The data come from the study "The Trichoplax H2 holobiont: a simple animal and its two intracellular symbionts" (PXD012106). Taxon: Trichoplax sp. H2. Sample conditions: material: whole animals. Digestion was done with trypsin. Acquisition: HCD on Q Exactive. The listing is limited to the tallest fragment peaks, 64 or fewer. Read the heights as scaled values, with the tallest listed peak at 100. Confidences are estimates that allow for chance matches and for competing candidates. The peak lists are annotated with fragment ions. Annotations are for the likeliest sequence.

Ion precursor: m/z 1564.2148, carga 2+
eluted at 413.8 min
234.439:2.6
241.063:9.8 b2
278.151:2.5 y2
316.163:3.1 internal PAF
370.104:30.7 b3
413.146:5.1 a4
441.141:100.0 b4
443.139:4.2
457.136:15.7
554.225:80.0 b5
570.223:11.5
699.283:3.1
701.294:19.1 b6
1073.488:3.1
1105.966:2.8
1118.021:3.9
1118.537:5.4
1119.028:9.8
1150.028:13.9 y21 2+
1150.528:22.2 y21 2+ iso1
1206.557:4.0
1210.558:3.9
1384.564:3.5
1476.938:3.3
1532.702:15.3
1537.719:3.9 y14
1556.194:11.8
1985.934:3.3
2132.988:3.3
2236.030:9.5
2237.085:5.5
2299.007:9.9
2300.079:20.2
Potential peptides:
- C(+39.99)PEALFQPAFLGM(+15.99)ESAGIHETTYNSVMK (toss-up)
Precursor neutral mass: 3126.415 Da